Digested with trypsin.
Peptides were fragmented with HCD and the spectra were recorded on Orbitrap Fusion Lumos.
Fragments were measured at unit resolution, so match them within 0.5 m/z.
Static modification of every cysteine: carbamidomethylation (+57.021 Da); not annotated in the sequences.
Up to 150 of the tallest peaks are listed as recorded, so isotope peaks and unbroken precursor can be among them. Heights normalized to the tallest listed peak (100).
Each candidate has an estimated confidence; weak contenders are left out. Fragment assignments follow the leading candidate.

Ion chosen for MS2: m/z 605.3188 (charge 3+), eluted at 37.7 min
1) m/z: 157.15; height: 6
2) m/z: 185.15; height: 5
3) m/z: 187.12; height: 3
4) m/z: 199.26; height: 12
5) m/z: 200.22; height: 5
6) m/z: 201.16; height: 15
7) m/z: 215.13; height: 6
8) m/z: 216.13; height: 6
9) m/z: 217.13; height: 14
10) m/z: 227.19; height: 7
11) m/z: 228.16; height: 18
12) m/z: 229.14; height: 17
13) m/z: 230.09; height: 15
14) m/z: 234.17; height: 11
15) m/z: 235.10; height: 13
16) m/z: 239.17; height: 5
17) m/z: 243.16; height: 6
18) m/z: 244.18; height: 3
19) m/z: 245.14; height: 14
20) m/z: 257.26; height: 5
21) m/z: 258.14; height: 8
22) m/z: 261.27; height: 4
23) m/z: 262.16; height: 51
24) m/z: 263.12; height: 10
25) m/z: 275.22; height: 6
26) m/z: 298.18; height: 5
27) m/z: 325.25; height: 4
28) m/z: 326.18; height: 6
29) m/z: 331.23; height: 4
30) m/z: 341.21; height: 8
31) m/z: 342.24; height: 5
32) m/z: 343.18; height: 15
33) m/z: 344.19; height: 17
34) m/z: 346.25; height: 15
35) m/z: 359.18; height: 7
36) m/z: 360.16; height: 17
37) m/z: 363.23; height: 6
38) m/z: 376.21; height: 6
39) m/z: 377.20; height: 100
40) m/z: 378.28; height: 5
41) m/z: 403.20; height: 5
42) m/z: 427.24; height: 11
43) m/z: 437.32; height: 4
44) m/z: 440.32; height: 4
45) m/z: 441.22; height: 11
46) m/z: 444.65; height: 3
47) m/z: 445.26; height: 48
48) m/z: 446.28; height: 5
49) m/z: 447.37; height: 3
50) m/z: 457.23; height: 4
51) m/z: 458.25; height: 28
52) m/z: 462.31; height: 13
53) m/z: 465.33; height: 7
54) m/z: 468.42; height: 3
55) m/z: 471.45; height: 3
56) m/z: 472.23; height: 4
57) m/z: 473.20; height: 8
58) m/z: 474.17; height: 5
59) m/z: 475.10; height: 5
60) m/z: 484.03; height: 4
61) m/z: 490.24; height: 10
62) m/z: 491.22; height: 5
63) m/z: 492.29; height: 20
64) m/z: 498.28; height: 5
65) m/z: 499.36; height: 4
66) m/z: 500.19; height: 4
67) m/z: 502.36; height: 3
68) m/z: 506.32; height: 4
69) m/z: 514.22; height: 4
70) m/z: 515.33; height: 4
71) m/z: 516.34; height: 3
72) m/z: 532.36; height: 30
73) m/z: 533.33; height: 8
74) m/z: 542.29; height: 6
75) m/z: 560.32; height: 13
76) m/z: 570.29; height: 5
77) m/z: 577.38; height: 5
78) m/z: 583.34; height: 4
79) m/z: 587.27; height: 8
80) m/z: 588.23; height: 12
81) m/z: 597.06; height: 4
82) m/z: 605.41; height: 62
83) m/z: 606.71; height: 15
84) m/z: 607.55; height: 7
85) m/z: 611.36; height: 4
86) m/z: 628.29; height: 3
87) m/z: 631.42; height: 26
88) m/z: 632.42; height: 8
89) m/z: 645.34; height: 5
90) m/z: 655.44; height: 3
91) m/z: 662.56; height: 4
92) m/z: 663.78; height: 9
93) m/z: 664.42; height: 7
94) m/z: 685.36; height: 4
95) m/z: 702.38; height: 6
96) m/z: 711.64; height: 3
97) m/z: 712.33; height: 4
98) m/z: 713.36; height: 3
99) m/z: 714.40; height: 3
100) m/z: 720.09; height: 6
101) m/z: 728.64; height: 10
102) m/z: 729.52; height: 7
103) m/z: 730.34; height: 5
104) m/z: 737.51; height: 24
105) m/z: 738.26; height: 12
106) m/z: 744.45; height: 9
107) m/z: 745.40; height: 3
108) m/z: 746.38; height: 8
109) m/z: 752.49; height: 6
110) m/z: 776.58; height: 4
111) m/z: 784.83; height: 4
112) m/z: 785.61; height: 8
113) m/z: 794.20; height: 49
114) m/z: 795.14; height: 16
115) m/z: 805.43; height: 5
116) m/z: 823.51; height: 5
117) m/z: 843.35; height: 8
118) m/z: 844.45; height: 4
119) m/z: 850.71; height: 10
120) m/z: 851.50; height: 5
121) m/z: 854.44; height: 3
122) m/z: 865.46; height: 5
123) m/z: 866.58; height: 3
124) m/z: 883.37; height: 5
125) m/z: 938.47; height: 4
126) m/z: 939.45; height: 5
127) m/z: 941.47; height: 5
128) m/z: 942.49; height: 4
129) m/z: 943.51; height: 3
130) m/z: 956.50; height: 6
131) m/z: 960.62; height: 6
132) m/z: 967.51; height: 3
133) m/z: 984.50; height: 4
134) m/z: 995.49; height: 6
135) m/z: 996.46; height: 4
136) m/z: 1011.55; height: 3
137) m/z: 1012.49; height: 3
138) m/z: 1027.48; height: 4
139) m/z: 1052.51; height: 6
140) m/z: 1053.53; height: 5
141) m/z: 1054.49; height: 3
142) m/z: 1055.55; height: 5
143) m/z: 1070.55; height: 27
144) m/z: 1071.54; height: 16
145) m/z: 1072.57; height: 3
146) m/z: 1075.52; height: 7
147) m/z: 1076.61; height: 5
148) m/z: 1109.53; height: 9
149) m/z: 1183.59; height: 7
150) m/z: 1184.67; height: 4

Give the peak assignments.
275.22 is y2, 346.25 is y3, 445.26 is y4, 532.36 is y5, 631.42 is y6, 744.45 is y7, 960.62 is y9, 1075.52 is y10, 663.78 is y12^2+, 737.51 is y13^2+, 492.29 is y13^3+, 794.20 is y14^2+, 850.71 is y15^2+, 228.16 is b2, 341.21 is b3, 854.44 is b7, 941.47 is b8, 1070.55 is b9, 1183.59 is b10, 728.64 is y13-18^2+, 462.31 is b8-18^2+, 446.28 is y4 13C, 533.33 is y5 13C, 632.42 is y6 13C, 745.40 is y7 13C, 1071.54 is b9 13C, 1076.61 is y10 13C, 1184.67 is b10 13C

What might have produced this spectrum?
(+43.01)-AILFNHDSEIVSVAQK (85%) or none of these (15%)

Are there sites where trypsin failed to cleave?
None were missed.